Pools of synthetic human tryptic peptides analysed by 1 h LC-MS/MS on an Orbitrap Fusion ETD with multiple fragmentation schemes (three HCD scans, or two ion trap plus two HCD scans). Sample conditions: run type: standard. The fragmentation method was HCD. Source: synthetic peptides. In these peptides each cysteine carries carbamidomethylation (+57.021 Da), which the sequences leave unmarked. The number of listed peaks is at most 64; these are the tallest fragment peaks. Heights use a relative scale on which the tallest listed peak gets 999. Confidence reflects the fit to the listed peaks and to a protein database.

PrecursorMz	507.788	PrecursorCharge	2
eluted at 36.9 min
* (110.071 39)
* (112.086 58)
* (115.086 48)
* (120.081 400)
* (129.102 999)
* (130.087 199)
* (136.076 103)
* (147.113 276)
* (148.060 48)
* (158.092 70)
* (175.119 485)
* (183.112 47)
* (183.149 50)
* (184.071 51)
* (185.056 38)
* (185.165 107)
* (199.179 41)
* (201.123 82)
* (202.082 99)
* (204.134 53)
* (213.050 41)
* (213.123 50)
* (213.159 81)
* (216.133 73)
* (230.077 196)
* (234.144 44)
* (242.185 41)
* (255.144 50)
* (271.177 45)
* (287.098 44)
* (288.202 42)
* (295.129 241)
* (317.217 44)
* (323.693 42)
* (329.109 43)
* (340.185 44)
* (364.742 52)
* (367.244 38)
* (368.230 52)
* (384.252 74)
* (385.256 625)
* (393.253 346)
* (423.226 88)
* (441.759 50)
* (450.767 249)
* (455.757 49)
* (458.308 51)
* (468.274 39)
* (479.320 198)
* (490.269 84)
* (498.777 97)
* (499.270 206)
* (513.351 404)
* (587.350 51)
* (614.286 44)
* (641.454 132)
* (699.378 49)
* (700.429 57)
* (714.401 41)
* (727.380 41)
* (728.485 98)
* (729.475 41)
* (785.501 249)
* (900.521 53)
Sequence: NDGSKKPLR
Match probability: 0.99
Mods: none
Molecular formula: C42H75N15O14
Explained intensity: 50%
Bonds covered: 8 of 8
Neutral mass: 1013.561 Da
Order not fixed by the main ion series: none
Matched peaks:
112.086  immonium R-NH3
158.092  y1-NH3+
175.119  y1+
202.082  a2+
213.050  b2-NH3+
216.133  SK internal
230.077  b2+
271.177  y2-NH3+
287.098  b3+
288.202  y2+
364.742  y6++
367.244  y3-H2O+
368.230  y3-NH3+
384.252  y7-H2O++
385.256  y3+
393.253  y7++
441.759  y8-H2O++
450.767  y8++
498.777  p-H2O++
499.270  p-NH3++
513.351  y4+
641.454  y5+
699.378  a7+
727.380  b7+
728.485  y6+
785.501  y7+
900.521  y8+